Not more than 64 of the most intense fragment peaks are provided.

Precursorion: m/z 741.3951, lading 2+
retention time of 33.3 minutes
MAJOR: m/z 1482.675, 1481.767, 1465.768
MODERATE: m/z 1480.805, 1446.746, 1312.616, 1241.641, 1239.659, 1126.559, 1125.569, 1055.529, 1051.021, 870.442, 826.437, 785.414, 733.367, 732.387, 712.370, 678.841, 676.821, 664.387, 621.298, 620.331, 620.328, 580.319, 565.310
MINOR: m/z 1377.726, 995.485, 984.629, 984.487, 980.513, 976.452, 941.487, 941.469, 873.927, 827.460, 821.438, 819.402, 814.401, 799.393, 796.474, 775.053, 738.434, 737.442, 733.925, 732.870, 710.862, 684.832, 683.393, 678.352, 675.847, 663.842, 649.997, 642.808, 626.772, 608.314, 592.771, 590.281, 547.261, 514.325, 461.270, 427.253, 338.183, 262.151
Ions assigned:
y(4) 565.310
y(5) +V 664.387
y(7) +NY 941.487
y(8) +N 1055.529
y(9) +A 1126.559
y(10) +L 1239.659
y(10)++ 620.328
b(4) 427.253
parent-H2O++ 732.387
parent-NH3++ 732.870
parent-NH3++ M+1 733.367
Peptide matches: {"EILANNYVFN(+0.98)RK": 0.35, "EILANNYVFNR(+0.98)K": 0.05, "another sequence or form": 0.60}
Localization is not certain.
Neutral mass: 1480.776 Da

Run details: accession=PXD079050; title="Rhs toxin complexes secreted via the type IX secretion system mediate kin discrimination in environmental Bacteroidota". The sample comes from Chryseobacterium nematophagum. Experimental condition: material: culture supernatant (secreted proteins); genotype: wild type; time: overnight culture; extract: TCA precipitation. Protease used: trypsin. Acquired on timsTOF HT.